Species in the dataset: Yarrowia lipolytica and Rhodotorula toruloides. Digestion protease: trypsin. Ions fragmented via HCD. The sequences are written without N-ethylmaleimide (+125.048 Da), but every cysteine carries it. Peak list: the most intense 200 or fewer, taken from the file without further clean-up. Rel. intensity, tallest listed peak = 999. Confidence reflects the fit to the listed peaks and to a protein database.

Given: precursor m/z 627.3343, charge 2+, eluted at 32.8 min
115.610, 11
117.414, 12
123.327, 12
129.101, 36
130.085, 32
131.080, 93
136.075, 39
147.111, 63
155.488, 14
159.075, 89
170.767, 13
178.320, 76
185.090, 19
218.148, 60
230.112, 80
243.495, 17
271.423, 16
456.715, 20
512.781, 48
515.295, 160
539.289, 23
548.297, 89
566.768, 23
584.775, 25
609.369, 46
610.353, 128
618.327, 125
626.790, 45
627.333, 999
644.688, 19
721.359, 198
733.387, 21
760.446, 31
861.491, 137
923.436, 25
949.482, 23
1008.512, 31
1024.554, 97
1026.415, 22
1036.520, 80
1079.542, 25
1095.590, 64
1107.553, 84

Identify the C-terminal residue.
Lysine, K.

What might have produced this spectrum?
SAAYTSRWIAK
Probability correct: 99%

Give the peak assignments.
129.101 [y1-H2O] | 130.085 [y1-NH3] | 131.080 [a2] | 136.075 [imm. Y] | 147.111 [y1] | 159.075 [b2] | 218.148 [y2] | 230.112 [b3] | 512.781 [y8 2+] | 539.289 [y9-H2O 2+] | 548.297 [y9 2+] | 618.327 [parent-H2O 2+] | 627.333 [parent 2+] | 760.446 [y6] | 861.491 [y7] | 923.436 [b8] | 1024.554 [y8] | 1036.520 [b9] | 1095.590 [y9] | 1107.553 [b10]

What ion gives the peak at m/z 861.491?
The peak at m/z 861.491 belongs to y7, i.e. the last 7 residues (TSRWIAK), charge 1+.

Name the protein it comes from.
S-adenosylmethionine synthase (RHTO0S_02e15808g, A0A061AIW3, Rhodotorula toruloides), residues 279 to 289.

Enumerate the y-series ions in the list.
y1, y2, y6, y7, y8 and y9.